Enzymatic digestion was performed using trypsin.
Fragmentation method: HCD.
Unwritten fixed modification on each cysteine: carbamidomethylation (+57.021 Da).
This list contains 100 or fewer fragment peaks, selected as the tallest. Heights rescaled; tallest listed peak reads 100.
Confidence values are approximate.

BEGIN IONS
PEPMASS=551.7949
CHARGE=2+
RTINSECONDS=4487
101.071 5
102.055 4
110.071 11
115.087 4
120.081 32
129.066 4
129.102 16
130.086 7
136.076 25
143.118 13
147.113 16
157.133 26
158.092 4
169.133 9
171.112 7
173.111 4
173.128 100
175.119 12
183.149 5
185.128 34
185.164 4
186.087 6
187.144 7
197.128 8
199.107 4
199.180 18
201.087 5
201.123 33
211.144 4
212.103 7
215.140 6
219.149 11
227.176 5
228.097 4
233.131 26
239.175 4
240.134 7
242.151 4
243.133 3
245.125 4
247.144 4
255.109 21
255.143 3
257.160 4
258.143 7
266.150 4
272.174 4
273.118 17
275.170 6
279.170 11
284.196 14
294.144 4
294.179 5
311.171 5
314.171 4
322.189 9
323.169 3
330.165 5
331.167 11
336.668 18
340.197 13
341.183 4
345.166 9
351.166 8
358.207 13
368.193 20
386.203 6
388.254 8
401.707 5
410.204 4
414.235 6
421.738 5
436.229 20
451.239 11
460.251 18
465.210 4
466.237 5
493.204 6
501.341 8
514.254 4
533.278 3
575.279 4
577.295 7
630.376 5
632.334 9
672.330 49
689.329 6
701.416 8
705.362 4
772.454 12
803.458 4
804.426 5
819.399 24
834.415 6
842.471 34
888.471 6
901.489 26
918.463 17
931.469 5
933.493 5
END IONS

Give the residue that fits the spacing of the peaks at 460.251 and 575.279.
Observed 115.028, residue mass 115.027, matched to aspartate (D).

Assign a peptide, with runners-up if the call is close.
* AIVFPDTSPR - almost certain

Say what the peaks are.
y1 = 175.119, y2 = 272.174, y4 = 460.251, y5 = 575.279, y6 = 672.330, y6^2 = 336.668, y7 = 819.399, y7^2 = 410.204, y8 = 918.463, b2 = 185.128, b3 = 284.196, y1-17 = 158.092, y2-17 = 255.143, a2 = 157.133, imm F = 120.081

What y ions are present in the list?
y1, y2, y4, y5, y6, y7 and y8.

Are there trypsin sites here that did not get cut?
No missed sites.

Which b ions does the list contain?
b2 and b3.